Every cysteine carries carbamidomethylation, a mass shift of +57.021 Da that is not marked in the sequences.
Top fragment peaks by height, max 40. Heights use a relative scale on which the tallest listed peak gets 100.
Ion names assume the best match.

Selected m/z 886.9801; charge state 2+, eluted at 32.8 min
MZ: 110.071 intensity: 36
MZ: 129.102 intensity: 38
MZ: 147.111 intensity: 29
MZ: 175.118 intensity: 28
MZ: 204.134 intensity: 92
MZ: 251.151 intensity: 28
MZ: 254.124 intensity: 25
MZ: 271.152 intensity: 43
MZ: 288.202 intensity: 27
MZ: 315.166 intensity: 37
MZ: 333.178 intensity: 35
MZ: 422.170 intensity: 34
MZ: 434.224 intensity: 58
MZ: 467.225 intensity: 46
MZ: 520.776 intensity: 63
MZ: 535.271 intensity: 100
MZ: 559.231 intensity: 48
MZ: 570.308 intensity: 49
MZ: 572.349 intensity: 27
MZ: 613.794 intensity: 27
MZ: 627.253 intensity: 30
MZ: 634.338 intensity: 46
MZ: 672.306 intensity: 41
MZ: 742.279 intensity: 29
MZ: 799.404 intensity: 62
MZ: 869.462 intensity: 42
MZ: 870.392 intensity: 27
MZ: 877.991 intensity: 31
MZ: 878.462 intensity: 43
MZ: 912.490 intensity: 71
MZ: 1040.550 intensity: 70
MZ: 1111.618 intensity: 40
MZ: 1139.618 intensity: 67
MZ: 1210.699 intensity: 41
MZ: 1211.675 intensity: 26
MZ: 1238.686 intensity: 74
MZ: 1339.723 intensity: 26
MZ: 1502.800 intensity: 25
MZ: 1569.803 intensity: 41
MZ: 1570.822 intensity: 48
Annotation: y1 at 147.11 | y2 at 204.13 | y3 at 333.18 | y4 at 434.22 | y5 at 535.27 | y6 at 634.34 | y15 at 1502.80 | b2 at 271.15 | b8 at 799.40 | b9 at 912.49 | b10 at 1040.55 | b10²⁺ at 520.78 | b11 at 1139.62 | b11²⁺ at 570.31 | b12 at 1238.69 | b13 at 1339.72 | b15 at 1569.80 | y1-H2O at 129.10 | y3-H2O at 315.17 | b2-NH3 at 254.12 | a11 at 1111.62 | parent-NH3²⁺ at 878.46
Rank 1: NRPSSGSLIQVVTTEGK, 0.99
Modified residues: none
Monoisotopic mass: 1771.9428 Da
Share of listed intensity explained: 65%
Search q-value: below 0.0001
Protein: Dihydropteridine reductase (QDPR, Q3T0Z7)
Protein positions: 218-234
Protein's organism: Bos taurus
Precursor neutral mass: 1771.946 Da

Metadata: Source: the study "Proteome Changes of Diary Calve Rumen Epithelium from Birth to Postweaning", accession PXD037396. The sample derives from Bos taurus. Conditions of this sample: strain: Holstein; material: rumen epithelium. For digestion, trypsin was used. Fragmentation was carried out by HCD, with Q Exactive HF as the instrument.